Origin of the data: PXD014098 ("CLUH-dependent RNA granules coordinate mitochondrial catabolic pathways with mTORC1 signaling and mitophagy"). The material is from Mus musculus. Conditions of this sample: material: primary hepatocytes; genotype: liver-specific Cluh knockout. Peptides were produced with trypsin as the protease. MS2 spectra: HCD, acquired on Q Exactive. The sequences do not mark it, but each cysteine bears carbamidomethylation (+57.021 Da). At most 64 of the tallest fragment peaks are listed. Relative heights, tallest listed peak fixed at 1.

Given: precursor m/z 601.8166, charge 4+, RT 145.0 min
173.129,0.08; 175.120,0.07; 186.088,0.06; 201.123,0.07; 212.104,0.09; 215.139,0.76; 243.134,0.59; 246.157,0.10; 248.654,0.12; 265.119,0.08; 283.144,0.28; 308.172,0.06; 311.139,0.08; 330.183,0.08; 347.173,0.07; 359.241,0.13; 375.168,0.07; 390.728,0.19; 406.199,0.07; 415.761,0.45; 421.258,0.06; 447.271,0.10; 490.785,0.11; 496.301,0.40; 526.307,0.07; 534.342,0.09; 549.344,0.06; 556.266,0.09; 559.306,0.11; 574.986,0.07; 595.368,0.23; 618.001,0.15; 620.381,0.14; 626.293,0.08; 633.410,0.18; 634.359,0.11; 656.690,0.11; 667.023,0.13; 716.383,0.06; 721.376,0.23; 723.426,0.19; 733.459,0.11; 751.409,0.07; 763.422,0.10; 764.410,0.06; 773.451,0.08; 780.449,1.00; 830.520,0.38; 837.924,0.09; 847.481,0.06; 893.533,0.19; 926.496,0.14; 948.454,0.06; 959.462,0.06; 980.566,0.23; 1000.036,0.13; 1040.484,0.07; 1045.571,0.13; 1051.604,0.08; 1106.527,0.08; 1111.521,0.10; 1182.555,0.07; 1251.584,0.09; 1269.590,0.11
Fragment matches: y7 = 780.449, a2 = 215.139, b2 = 243.134, y4 = 496.301, int YF-CO = 283.144, y5 = 595.368, y19^3 = 721.376, y9 = 980.566, y7^2 = 390.728, y6 = 723.426, y8 = 893.533, y17^3 = 618.001, y17^2 = 926.496, y3 = 359.241, y18^2 = 1000.036, y18^3 = 667.023, y4^2 = 248.654, y9^2 = 490.785, y7-NH3 = 763.422, y2 = 246.157, y8^2 = 447.271, int SI-CO = 173.129, int YF = 311.139, y10 = 1051.604, b3 = 406.199, y10^2 = 526.307, y16^3 = 574.986, y1 = 175.120, int SI = 201.123, int VHLA = 421.258, int GQ = 186.088
Proposed peptides:
* LEYFEERPFAAASIGQVHLAR (0.99)
Monoisotopic mass: 2403.2335 Da | Mass error: +1.6 ppm | Intensity explained: 64% | Backbone bonds with an ion: 14 of 20 | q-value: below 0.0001 | Neutral mass: 2403.237 Da